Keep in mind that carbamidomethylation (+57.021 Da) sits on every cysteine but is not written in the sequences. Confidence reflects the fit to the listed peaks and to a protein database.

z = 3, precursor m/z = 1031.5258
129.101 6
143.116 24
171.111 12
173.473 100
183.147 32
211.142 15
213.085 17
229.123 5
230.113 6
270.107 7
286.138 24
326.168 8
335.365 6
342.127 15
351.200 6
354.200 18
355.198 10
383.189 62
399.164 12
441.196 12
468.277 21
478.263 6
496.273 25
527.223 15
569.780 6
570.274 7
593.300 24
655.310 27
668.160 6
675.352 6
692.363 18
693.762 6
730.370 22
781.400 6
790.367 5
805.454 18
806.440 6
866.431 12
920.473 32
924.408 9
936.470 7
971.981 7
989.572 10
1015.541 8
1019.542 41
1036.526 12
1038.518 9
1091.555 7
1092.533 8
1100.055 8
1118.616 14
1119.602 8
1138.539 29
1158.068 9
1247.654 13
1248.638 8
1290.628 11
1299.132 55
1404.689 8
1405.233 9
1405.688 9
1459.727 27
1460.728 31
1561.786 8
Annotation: 351.200 y3 +GFK, 593.300 y5 +NQ, 692.363 y6 +V, 805.454 y7 +L, 920.473 y8 +D, 1019.542 y9 +V, 1118.616 y10 +V, 1459.727 y13 +PDE, 730.370 y13++, 971.981 y18++, 1100.055 y20++ +QK, 1299.132 y23++ +PWD, 936.470 y25+++ +PL, 171.111 b2 +GL, 286.138 b3 +D, 383.189 b4 +P, 496.273 b5 +L, 129.101 y1-H2O, 1091.555 y20-NH3++, 1290.628 y23-NH3++, 478.263 b5-H2O, 143.116 a2, 355.198 a4, 468.277 a5, 183.147 int(PL-CO), 211.142 int(PL), 213.085 int(DP), 270.107 int(PGD), 326.168 int(LDP), 342.127 int(PDE), 399.164 int(PWD), 441.196 int(PDEV), 527.223 int(PWDQ), 655.310 int(PWDQK), 1460.728 y13 isotope
First choice: GLDPLPWDQKPGDITPDEVVDLVNQGFK, very high
Modifications: none
Error: +1.7 ppm
Explained intensity: 66%
Bonds covered: 14 of 27
Residues the ladder does not order: G1-L2, P6-D8, Q9-K10, P11-T15, P16-E18, N24-Q25, G26-K28

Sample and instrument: Sample organism: Labeo rohita. Conditions of this sample: material: intestine tissue; treatment: vehicle (PBS injection); time: 48 hours post infection. For digestion, trypsin was used. Instrument and fragmentation method: Orbitrap Fusion, HCD.